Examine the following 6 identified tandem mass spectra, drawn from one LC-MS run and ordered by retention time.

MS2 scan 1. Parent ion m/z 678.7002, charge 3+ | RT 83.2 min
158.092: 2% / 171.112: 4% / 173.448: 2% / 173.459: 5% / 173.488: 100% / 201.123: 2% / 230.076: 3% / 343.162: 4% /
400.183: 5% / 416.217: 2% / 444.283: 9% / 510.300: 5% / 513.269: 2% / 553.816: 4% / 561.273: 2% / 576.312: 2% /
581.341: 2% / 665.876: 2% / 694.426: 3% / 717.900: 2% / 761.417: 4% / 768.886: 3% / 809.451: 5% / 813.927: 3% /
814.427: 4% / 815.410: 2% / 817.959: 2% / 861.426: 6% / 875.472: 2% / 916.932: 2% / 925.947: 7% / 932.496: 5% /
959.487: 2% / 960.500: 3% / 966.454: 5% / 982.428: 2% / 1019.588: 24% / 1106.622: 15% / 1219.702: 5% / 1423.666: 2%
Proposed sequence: AVNDLSSQLSPLDLHPSLK 99%
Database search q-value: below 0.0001; Observed mass: 2033.079 Da
Explained peaks:
444.283 → y4
581.341 → y5
694.426 → y6
809.451 → y7
1019.588 → y9
510.300 → y9(2+)
1106.622 → y10
553.816 → y10(2+)
1219.702 → y11
717.900 → y13(2+)
761.417 → y14(2+)
817.959 → y15(2+)
875.472 → y16(2+)
932.496 → y17(2+)
171.112 → b2
400.183 → b4
513.269 → b5
665.876 → y12-17(2+)
343.162 → NDL internal
416.217 → LSSQ internal
576.312 → PLDLH internal

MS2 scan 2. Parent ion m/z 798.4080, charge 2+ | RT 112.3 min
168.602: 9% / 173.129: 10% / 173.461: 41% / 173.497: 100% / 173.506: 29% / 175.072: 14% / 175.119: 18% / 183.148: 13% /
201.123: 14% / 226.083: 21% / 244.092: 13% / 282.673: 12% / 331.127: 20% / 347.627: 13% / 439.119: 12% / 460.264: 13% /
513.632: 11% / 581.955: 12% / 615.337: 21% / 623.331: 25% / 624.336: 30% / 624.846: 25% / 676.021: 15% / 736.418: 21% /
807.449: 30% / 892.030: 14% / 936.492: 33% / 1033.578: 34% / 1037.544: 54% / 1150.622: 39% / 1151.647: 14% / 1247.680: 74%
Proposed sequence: SSSSPLTEALYWVR 99%
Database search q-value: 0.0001; Observed mass: 1594.801 Da
Explained peaks:
175.119 → y1
460.264 → y3
623.331 → y4
736.418 → y5
807.449 → y6
936.492 → y7
1037.544 → y8
1150.622 → y9
1247.680 → y10
624.336 → y10(2+)
175.072 → b2
615.337 → y10-18(2+)
244.092 → b3-18
331.127 → b4-18

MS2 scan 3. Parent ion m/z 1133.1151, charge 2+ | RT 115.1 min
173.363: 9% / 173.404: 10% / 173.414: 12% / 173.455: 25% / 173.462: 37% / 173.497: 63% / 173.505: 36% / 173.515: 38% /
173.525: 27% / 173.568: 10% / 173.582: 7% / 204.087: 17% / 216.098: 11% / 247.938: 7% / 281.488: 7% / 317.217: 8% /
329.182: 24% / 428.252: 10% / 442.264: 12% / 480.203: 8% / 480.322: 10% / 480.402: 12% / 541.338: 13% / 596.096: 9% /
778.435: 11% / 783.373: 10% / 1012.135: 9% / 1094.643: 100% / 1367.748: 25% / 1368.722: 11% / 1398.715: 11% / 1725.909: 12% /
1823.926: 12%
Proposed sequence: SQLIVVEEGSEPPELIEVLGK 90%
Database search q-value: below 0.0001; Observed mass: 2264.216 Da
Explained peaks:
317.217 → y3
1094.643 → y10
1367.748 → y13
216.098 → b2
329.182 → b3
442.264 → b4
541.338 → b5

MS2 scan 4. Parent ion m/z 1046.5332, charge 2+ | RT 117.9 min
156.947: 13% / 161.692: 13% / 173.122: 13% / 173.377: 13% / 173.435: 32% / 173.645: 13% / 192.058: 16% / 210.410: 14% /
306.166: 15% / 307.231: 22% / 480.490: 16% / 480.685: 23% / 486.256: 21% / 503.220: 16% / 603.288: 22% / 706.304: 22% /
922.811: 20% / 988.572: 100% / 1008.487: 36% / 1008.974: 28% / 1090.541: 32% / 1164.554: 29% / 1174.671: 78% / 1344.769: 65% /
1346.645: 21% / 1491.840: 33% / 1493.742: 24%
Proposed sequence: SVIEGLFQQGLM[Oxidation]GIETEPK 90%
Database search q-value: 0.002; Observed mass: 2091.052 Da
Explained peaks:
603.288 → y5
1090.541 → y10
1346.645 → y12
1493.742 → y13
486.256 → b5

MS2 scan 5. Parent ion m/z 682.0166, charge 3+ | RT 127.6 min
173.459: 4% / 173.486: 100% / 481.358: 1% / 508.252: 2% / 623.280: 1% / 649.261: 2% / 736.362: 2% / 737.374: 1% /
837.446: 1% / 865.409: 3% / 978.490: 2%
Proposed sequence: DSLIHSLATQLELDGFER 90%
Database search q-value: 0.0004; Observed mass: 2043.028 Da
Explained peaks:
508.252 → y4
623.280 → y5
736.362 → y6
865.409 → y7
978.490 → y8
837.446 → b8

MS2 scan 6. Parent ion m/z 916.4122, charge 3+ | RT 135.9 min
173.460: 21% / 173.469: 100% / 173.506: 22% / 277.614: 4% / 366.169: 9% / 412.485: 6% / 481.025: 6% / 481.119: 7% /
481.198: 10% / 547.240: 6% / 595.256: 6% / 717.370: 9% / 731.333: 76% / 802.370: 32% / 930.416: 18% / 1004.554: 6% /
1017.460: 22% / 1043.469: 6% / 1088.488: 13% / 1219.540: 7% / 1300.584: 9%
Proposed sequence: FGQDFSTFLEAGVEMASQAPSQEDR 90%
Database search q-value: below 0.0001; Observed mass: 2746.215 Da
Explained peaks:
547.240 → y4
731.333 → y6
366.169 → y6(2+)
802.370 → y7
1017.460 → y9
1088.488 → y10
1219.540 → y11
595.256 → b5
930.416 → b8
1043.469 → b9
1300.584 → b12

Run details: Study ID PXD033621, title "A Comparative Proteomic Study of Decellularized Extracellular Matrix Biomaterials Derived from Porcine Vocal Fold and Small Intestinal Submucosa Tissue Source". In terms of species, the sample is from Sus scrofa. Conditions of this sample: material: vocal fold; treatment: decellularized. Enzyme used for proteolysis: trypsin. Measured on Orbitrap Fusion.